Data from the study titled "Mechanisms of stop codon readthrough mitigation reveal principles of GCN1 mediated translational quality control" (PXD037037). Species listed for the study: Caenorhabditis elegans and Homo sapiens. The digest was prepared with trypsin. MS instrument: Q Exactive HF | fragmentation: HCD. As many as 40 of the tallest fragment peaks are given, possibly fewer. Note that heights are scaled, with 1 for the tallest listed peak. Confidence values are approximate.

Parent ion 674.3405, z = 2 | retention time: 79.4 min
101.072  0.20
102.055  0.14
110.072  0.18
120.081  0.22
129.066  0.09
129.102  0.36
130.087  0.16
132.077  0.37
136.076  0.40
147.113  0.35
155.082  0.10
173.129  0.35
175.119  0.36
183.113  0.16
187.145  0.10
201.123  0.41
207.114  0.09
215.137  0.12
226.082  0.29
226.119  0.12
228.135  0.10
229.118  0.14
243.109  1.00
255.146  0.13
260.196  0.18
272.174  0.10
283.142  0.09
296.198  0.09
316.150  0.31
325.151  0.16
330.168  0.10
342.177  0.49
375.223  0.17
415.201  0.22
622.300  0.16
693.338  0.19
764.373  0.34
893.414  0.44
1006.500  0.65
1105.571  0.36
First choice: NQVLEAASSC[Carbamidomethyl]LR [0.99]
Molecular formula: C54H94N18O20S; Mass error: +3.9 ppm; Share of listed intensity explained: 49%; Cleavages seen: 7 of 11; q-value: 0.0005; Protein match: Large ribosomal subunit protein mL50 (mrpl-50, Q22623); Species: Caenorhabditis elegans
Marked peaks: imm. Q (101.072); imm. E (102.055); y1 (175.119); b2-NH3 (226.082); int(QV) (228.135); b2 (243.109); b3-NH3 (325.151); b3 (342.177); y5 (622.300); y6 (693.338); y7 (764.373); y8 (893.414); y9 (1006.500); y10 (1105.571)